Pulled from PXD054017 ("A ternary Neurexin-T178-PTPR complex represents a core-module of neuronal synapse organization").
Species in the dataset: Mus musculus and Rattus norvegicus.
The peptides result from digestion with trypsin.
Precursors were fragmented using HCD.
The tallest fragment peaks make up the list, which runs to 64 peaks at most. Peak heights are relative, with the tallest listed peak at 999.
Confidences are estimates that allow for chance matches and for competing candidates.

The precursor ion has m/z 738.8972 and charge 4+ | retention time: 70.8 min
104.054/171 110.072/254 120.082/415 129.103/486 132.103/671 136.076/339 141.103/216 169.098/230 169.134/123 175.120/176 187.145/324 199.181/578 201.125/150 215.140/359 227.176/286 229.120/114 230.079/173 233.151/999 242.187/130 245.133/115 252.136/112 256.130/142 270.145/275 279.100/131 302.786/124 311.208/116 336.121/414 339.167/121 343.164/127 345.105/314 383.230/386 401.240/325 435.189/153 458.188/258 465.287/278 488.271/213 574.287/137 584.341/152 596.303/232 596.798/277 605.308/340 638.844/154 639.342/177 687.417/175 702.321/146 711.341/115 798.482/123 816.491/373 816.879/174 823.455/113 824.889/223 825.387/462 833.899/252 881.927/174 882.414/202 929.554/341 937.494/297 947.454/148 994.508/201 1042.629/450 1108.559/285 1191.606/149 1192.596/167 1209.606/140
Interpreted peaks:
mz,ion
132.103,y1
233.151,y2
401.240,y4
488.271,y5
816.491,y8
227.176,b2
465.287,b4
823.455,b7
937.494,b8
994.508,b9
1108.559,b10
1209.606,b11
605.308,b11^2
833.899,b15^2
215.140,y2-H2O
383.230,y4-H2O
798.482,y8-H2O
1191.606,b11-H2O
1192.596,b11-NH3
596.303,b11-H2O^2
596.798,b11-NH3^2
824.889,b15-H2O^2
825.387,b15-NH3^2
881.927,b16-NH3^2
947.454,b17-NH3^2
199.181,a2
141.103,internal PA-CO
169.098,internal PA
201.125,internal LS
229.120,internal LD
230.079,internal DN
242.187,internal IK
245.133,internal IM
252.136,internal PAT-H2O
256.130,internal SPA
270.145,internal PAT
343.164,internal LDN
345.105,internal DND
458.188,internal LDND
104.054,imm(M)
110.072,imm(H)
120.082,imm(F)
Peptide: IITHPNFNGNTLDNDIMLIKLSSPATL (prob. 99%)
Mods: none; Calculated mass: 2951.5426 Da; Error: +5.8 ppm; Intensity explained: 70%; Cleavages seen: 13 of 26; Protein match: Trypsin (P00761); Neutral mass: 2951.560 Da; Termini: one end was not made by the enzyme